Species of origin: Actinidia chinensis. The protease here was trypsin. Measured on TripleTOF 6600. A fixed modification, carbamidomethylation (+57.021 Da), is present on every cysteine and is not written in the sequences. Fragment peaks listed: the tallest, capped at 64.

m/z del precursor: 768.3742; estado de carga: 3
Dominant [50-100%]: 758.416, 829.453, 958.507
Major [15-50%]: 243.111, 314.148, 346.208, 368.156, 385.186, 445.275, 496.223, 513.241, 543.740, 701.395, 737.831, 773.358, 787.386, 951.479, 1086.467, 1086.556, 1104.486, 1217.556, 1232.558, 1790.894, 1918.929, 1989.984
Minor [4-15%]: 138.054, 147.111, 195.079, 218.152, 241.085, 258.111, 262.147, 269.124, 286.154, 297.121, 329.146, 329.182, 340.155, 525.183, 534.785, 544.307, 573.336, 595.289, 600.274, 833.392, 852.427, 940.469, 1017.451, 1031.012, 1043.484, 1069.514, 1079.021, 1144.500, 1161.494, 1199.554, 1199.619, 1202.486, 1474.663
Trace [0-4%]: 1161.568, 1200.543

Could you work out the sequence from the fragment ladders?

At charge 3+, a precursor m/z of 768.3742 gives a neutral mass of 2302.101 Da.

y series read C-terminus first; origin at water plus a proton (19.018):
y1 147.111: +128.093 = K
y2 218.152: +71.041 = A
y3 346.208: +128.056 = Q
y4 445.275: +99.067 = V
y5 573.336: +128.061 = Q
y6 701.395: +128.059 = Q
y7 758.416: +57.021 = G
y8 829.453: +71.037 = A
y9 958.507: +129.054 = E
y10 1086.556: +128.049 = Q
y 1918.929: +832.373 = a gap (residues unknown)
y 1989.984: +71.055 = A
MH+ exceeds the last y ion by 313.12, corresponding to a gap (residues unknown)

b ions: N-terminus first, starting mass one proton (1.007):
b 243.111: +242.104 = a gap (could be N + Q, in either order)
b 314.148: +71.037 = A
b 385.186: +71.038 = A
b 513.241: +128.055 = Q
b 600.274: +87.033 = S
b 1017.451: +417.177 = a gap (residues unknown)
b 1104.486: +87.035 = S
b 1217.556: +113.070 = L/I
b 1474.663: +257.107 = a gap (could be A + W, or E + Q, in either order)

What the steps support is [242.104]AAQS[417.177]SLQEAGQQVQAK; they leave the rest open. Read L as L or I.

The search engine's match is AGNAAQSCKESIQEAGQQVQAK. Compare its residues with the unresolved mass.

Gap 242.104 -> AGN (242.102)
Gap 417.177 -> C(+57.02)KE (417.168)
Whole peptide: calculated 2302.097 Da, measured 2302.101.

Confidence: 0.99
Identified fragments: {"147.111": "y1", "218.152": "y2", "243.111": "b3", "258.111": "internal QE", "297.121": "b4-NH3", "314.148": "b4", "329.146": "internal QEA", "329.182": "y3-NH3", "346.208": "y3", "368.156": "b5-NH3", "385.186": "b5", "445.275": "y4", "496.223": "b6-NH3", "513.241": "b6", "534.785": "y10-H2O²⁺", "543.740": "b11-H2O²⁺", "573.336": "y5", "600.274": "b7", "701.395": "y6", "737.831": "b14²⁺", "758.416": "y7", "773.358": "b15²⁺", "829.453": "y8", "852.427": "y15²⁺", "940.469": "y9-H2O", "958.507": "y9", "1017.451": "b10", "1031.012": "y19²⁺", "1043.484": "b20²⁺", "1069.514": "y10-NH3", "1079.021": "b21²⁺", "1086.467": "b11-H2O", "1086.556": "y10", "1104.486": "b11", "1199.554": "b12-H2O", "1199.619": "y11", "1200.543": "b12-NH3", "1217.556": "b12", "1474.663": "b14", "1790.894": "y16", "1918.929": "y17", "1989.984": "y18"}